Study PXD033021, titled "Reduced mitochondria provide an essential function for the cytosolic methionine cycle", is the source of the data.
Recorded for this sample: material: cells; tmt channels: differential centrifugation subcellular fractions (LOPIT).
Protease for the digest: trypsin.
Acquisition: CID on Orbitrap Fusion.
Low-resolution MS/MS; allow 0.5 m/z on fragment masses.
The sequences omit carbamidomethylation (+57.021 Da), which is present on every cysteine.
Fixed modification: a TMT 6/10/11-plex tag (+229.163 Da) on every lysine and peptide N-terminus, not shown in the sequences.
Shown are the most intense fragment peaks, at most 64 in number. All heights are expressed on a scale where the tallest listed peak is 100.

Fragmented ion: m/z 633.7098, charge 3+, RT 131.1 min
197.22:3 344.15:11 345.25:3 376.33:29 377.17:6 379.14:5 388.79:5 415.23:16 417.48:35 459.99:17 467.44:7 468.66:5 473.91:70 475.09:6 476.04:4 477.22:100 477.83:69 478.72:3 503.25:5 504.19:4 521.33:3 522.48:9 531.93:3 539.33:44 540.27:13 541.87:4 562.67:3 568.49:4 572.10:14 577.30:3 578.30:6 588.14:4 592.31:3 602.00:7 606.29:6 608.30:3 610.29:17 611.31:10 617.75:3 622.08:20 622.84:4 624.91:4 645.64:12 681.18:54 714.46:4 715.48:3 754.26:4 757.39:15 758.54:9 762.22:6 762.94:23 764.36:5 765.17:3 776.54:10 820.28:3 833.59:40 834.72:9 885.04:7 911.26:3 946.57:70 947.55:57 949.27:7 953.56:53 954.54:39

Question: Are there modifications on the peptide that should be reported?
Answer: No modifications to list.

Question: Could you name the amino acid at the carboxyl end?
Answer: Residue: lysine (K).

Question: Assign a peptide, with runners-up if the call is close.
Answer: YIAAQGIPVFAYK (confidence 99%)

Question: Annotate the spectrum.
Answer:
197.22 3 ?
344.15 11 ?
345.25 3 ?
376.33 29 y1
377.17 6 y1 isotope
379.14 5 ?
388.79 5 ?
415.23 16 ?
417.48 35 b6(2+)
459.99 17 ?
467.44 7 ?
468.66 5 ?
473.91 70 b7(2+)
475.09 6 ?
476.04 4 ?
477.22 100 y6(2+)
477.83 69 ?
478.72 3 ?
503.25 5 ?
504.19 4 ?
521.33 3 y2-H2O
522.48 9 b8(2+)
531.93 3 ?
539.33 44 y2
540.27 13 y2 isotope
541.87 4 ?
562.67 3 ?
568.49 4 ?
572.10 14 b9(2+)
577.30 3 b3
578.30 6 ?
588.14 4 ?
592.31 3 ?
602.00 7 ?
606.29 6 ?
608.30 3 ?
610.29 17 y3
611.31 10 ?
617.75 3 ?
622.08 20 ?
622.84 4 ?
624.91 4 ?
645.64 12 b10(2+)
681.18 54 b11(2+)
714.46 4 ?
715.48 3 ?
754.26 4 ?
757.39 15 y4
758.54 9 y4 isotope
762.22 6 ?
762.94 23 ?
764.36 5 ?
765.17 3 ?
776.54 10 b5
820.28 3 ?
833.59 40 b6
834.72 9 b6 isotope
885.04 7 ?
911.26 3 ?
946.57 70 b7
947.55 57 ?
949.27 7 ?
953.56 53 y6
954.54 39 y6 isotope

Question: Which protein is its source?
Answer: Adenosylhomocysteinase (PAPYR_7721, A0ABQ8UEP3), residues 89 to 101.

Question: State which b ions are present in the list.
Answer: b3, b5, b6, b7, b8, b9, b10 and b11.

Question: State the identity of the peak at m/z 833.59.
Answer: That peak, m/z 833.59, is b6: the first 6 residues (YIAAQG), charge 1+.